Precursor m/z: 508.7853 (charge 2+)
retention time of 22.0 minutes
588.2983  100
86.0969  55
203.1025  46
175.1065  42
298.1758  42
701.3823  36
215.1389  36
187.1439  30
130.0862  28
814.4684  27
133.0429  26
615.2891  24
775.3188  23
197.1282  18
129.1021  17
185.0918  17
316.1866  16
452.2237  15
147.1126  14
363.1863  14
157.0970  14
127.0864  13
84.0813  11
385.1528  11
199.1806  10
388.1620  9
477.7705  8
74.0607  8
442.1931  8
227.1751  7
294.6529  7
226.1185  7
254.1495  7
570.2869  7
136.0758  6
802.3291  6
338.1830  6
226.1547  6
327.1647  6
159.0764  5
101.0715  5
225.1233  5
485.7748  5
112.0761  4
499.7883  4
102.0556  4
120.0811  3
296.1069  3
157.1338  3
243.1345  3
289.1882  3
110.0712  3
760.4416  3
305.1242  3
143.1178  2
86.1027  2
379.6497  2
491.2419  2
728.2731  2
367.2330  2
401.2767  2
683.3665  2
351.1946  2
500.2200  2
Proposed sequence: TTILPQTDK (99%)
Mods: none
Elemental formula: C44H77N11O16
Theoretical neutral mass: 1015.5550 Da
Precursor error: +1.1 ppm
Matched intensity: 72%
Bonds covered: 6 of 8
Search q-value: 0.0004
From protein: alanine transaminase (PSYICH_LOCUS15622, A0A9P0GGT7)
Residues: 497-505
Protein's organism: Psylliodes chrysocephalus
Neutral mass: 1015.556 Da
Peak assignments: y5 = 588.30, immonium L/I = 86.10, b2 = 203.10, a2 = 175.11, b3-H2O = 298.18, y6 = 701.38, TI internal = 215.14, TI-CO internal = 187.14, y1-NH3 = 130.09, y7 = 814.47, TI-H2O internal = 197.13, y1-H2O = 129.10, b2-H2O = 185.09, b3 = 316.19, y1 = 147.11, y3 = 363.19, immonium K-NH3 = 84.08, IL-CO internal = 199.18, a1 = 74.06, PQTD internal = 442.19, IL internal = 227.18, y5²⁺ = 294.65, PQ internal = 226.12, y5-H2O = 570.29, PQT internal = 327.16, immonium Q = 101.07, y4 = 491.24, y6-H2O = 683.37, y6²⁺ = 351.19

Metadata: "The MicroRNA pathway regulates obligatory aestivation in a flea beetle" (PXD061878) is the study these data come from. This one is from Psylliodes chrysocephalus. The protein sample was treated with trypsin for digestion. The instrument in this experiment was Q Exactive; ions were fragmented by HCD.